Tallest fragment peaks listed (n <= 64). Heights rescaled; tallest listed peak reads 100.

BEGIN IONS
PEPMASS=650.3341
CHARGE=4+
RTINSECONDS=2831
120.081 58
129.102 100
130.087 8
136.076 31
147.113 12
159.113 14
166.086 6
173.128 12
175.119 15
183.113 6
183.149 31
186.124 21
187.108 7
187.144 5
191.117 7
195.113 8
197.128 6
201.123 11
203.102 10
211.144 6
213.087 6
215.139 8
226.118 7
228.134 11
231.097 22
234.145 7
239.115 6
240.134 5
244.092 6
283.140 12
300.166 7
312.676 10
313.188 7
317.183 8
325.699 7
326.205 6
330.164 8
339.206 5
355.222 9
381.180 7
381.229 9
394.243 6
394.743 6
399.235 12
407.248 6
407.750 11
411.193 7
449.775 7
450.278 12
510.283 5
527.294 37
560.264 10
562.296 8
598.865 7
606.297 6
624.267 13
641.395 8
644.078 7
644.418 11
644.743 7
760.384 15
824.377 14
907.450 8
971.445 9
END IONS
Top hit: NGKVQPITEVYGKNVFSLNEM[+15.9949]SK 0.99
PTMs: oxidation on M21 | Elemental formula: C114H184N30O37S | Monoisotopic mass: 2597.3159 Da | Bond coverage: 10 of 22 | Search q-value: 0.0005
Assigned peaks: 147.113 (y1 +K) | 234.145 (y2 +S) | 381.180 (y3 +M[+15.9949]) | 624.267 (y5 +NE) | 824.377 (y7 +SL) | 971.445 (y8 +F) | 300.166 (b3 +NGK) | 399.235 (b4 +V) | 527.294 (b5 +Q) | 312.676 (b6^2 +P) | 129.102 (y1-H2O) | 130.087 (y1-NH3) | 317.183 (y3-CH4SO) | 560.264 (y5-CH4SO) | 760.384 (y7-CH4SO) | 907.450 (y8-CH4SO) | 283.140 (b3-NH3) | 381.229 (b4-H2O) | 191.117 (b4-H2O^2) | 330.164 (int TEV) | 120.081 (imm F) | 136.076 (imm Y)

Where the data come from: Enzymatic digestion was performed using trypsin. Instrument: Q Exactive (fragmentation by HCD).